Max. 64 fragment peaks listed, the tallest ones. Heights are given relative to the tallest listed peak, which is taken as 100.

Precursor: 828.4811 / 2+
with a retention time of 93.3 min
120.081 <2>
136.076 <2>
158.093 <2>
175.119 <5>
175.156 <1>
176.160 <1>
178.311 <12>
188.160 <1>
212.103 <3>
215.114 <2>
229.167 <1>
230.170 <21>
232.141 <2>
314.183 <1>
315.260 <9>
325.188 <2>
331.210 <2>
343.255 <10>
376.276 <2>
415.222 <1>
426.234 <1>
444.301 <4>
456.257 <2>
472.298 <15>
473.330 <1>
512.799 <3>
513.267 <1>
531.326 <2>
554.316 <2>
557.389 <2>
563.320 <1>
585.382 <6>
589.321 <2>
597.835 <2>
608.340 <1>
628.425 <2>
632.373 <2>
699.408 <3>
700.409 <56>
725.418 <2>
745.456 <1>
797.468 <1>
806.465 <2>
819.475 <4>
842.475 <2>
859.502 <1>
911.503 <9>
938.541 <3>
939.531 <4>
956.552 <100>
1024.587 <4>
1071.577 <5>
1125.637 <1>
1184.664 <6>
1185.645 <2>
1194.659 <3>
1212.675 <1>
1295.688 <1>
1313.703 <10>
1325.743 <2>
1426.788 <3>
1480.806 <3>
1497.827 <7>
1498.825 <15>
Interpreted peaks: 175.119 is y(1) +R; 232.141 is y(2) +G; 331.210 is y(3) +V; 531.326 is y(5) +SL; 632.373 is y(6) +T; 745.456 is y(7) +L; 859.502 is y(8) +N; 956.552 is y(9) +P; 1071.577 is y(10) +D; 1184.664 is y(11) +L; 1313.703 is y(12) +E; 343.255 is b(1) +[+229.1629]-I; 472.298 is b(2) +E; 585.382 is b(3) +L; 700.409 is b(4) +D; 797.468 is b(5) +P; 911.503 is b(6) +N; 1024.587 is b(7) +L; 1125.637 is b(8) +T; 1212.675 is b(9) +S; 1325.743 is b(10) +L; 158.093 is y(1)-NH3; 215.114 is y(2)-NH3; 314.183 is y(3)-NH3; 842.475 is y(8)-NH3; 938.541 is y(9)-H2O; 939.531 is y(9)-NH3; 1295.688 is y(12)-H2O; 1194.659 is b(9)-H2O; 315.260 is a(1); 557.389 is a(3); 819.475 is precursor-H2O++; 212.103 is PN internal; 325.188 is PNL internal; 426.234 is PNLT internal; 513.267 is PNLTS internal; 230.170 is tag ion
Putative IDs:
  [+229.1629]-IELDPNLTSLVGR | 99%
Modified residues: a TMT 6/10/11-plex tag on the N-terminus
Molecular formula: C70[13C]4H127N18[15N]O23
Monoisotopic mass: 1654.9457 Da
Bond coverage: 12 of 12
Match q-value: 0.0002
Stretches of unproven order: none

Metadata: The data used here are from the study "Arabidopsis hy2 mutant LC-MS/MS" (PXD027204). The sample is from Arabidopsis thaliana. The study asks how the phytochromobilin synthase gene HY2 takes part in the salt stress response of Arabidopsis. Seedlings of wild type (Col-4) and the hy2 mutant were treated with 200 mM NaCl or water (mock) for 5 h. Proteins were compared by TMT6-labelled quantitative proteomics with peptide pre-fractionation. Seedlings lysed in urea/SDS buffer, FASP digestion, TMT6 labelling, offline pre-fractionation on Ultimate 3000, nano-LC-MS/MS on Orbitrap Fusion Lumos with EASY-nLC; Proteome Discoverer 2.1 and Scaffold Q+. Sample conditions: strain: Col-4; material: seedlings; genotype: wild type; medium: half-strength Murashige and Skoog, 1% sucrose, agar; fraction: 5. The protein sample was treated with trypsin for digestion. How were the spectra acquired? On Orbitrap Fusion Lumos, using HCD.